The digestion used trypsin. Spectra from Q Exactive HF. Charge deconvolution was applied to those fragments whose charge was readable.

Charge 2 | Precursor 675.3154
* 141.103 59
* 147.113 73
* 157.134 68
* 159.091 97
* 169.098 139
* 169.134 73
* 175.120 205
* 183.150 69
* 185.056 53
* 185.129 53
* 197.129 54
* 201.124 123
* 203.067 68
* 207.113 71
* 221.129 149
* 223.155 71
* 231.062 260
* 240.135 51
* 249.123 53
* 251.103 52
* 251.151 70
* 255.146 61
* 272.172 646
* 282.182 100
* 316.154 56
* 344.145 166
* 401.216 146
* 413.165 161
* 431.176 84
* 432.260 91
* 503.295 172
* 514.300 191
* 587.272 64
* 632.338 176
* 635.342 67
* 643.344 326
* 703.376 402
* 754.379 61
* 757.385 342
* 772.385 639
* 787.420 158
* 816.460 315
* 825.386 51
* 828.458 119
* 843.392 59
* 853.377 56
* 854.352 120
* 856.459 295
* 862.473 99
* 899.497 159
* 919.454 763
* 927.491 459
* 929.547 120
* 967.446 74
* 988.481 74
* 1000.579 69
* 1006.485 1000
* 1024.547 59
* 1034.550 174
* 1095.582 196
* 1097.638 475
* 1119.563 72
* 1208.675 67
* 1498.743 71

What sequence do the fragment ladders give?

With a charge of 2+, the precursor at m/z 675.3154 amounts to 1348.616 Da as a neutral molecule.

y ions read from the C-terminal end; the starting point is water plus a proton (19.018):
y1 175.120: +156.102 = R
y2 272.172: +97.052 = P
y3 401.216: +129.044 = E
y4 514.300: +113.084 = L/I
y5 643.344: +129.044 = E
y6 772.385: +129.041 = E
y7 919.454: +147.069 = F
y8 1006.485: +87.031 = S
y9 1119.563: +113.078 = L/I
Subtracting the last y ion from MH+: 230.06 = perhaps D + D

b ladder as read from the N-terminus, with a proton (1.007) as the base:
b2 231.062: +230.055 = perhaps D + D
b3 344.145: +113.083 = L/I
b4 431.176: +87.031 = S

These singly charged ions give only part of the sequence: [230.055]LSFEELEPR. Leu and Ile weigh the same, so both are written L.

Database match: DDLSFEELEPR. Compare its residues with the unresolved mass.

DD accounts for the 230.055 gap (calc. 230.054).
The whole peptide comes to 1348.615 Da, against 1348.616 measured.

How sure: 0.99
Fragment assignments: 175.120 y1, 201.124 internal-LS, 203.067 a2, 231.062 b2, 255.146 y2-NH3, 272.172 y2, 316.154 a3, 344.145 b3, 401.216 y3, 413.165 b4-H2O, 431.176 b4, 514.300 y4, 643.344 y5, 754.379 y6-H2O, 772.385 y6, 919.454 y7, 988.481 y8-H2O, 1006.485 y8, 1119.563 y9